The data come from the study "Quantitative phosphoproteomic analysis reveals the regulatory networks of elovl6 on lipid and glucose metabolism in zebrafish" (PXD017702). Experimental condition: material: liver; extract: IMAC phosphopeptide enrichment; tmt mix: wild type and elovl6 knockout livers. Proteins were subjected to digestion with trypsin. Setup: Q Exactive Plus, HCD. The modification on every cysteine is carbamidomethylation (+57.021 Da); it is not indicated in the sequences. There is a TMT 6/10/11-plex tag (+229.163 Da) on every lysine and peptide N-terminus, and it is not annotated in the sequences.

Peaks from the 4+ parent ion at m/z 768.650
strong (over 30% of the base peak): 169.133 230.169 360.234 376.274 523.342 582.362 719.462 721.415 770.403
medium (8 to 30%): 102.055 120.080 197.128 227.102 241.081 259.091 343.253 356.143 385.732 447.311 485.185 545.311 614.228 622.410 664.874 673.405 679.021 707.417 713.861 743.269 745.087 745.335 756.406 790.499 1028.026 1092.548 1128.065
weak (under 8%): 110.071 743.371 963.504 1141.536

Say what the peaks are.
[(102.055, "imm. E"), (120.080, "imm. F"), (169.133, "internal PV-CO"), (197.128, "internal PV"), (227.102, "internal PE"), (230.169, "whole tag"), (241.081, "internal EE-H2O"), (259.091, "internal EE"), (343.253, "b1"), (356.143, "internal PEE"), (360.234, "y4 2+"), (376.274, "y1"), (485.185, "internal PEEE"), (523.342, "y2"), (545.311, "b3"), (614.228, "internal PEEEE"), (622.410, "y3"), (664.874, "b8-H3PO4 2+"), (713.861, "b8 2+"), (719.462, "y4"), (721.415, "b9-H3PO4 2+"), (743.269, "internal PEEEEE"), (743.371, "b5-H3PO4"), (770.403, "b9 2+"), (790.499, "y5"), (963.504, "b13-H3PO4 2+"), (1028.026, "b14-H3PO4 2+"), (1092.548, "b15-H3PO4 2+"), (1128.065, "b16-H3PO4 2+"), (1141.536, "b15 2+")]

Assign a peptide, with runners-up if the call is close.
ISDES[+79.9663]LDKIPEEEEEAPVFK
ID confidence: 0.95